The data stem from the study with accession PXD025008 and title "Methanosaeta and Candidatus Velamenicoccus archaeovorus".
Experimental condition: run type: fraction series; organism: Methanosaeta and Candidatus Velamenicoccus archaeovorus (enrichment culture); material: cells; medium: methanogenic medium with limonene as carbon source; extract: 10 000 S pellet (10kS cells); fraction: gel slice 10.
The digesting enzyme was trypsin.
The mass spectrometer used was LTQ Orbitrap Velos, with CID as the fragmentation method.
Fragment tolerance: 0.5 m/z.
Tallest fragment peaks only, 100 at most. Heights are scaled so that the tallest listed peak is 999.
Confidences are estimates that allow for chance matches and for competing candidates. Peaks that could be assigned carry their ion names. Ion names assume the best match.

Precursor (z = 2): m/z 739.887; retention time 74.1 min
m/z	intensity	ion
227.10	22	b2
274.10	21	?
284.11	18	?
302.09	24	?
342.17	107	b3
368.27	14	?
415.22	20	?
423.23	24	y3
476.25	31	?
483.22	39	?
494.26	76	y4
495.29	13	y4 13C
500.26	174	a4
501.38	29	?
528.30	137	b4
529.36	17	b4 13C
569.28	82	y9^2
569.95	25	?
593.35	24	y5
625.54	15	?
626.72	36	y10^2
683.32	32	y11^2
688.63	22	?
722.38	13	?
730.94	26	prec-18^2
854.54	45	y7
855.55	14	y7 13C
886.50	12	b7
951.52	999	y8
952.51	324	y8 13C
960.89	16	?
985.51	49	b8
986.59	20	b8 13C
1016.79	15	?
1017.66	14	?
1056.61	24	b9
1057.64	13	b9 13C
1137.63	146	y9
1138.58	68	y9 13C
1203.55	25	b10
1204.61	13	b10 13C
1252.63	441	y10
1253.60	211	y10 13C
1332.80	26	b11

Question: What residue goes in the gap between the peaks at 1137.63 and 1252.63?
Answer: The gap amounts to 115.00; the matching residue is aspartate (D) at residue mass 115.03.

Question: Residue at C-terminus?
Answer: The residue is lysine (K).

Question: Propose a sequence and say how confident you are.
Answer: LIDWPNFVAFEK
Conf.: confident